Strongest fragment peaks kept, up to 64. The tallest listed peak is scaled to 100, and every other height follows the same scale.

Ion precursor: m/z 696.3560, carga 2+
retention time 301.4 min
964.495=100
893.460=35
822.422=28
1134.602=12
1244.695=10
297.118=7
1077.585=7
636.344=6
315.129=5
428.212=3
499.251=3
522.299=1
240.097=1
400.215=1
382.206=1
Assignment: [Acetyl]-AGSGIAAWNFVTR, probability 99%
PTMs: acetylation on the N-terminus
Monoisotopic mass: 1390.6993 Da
Share of listed intensity explained: 95%
Backbone bonds with an ion: 7 of 12
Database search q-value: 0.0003
From protein: mannan endo-1,4-beta-mannosidase (LOC112284135, A9U215)
Species: Physcomitrium patens
Order not shown by the fragments: A1-S3, F10-R13
Assignments: 240.10 b_3-H2O, 297.12 b_4-H2O, 315.13 b_4, 400.22 a_5, 428.21 b_5, 499.25 b_6, 522.30 y_4, 636.34 y_5, 822.42 y_6, 893.46 y_7, 964.50 y_8, 1077.59 y_9, 1134.60 y_10

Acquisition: This one is from Physcomitrium patens. The digestion used trypsin. The instrument in this experiment was LTQ Orbitrap Velos.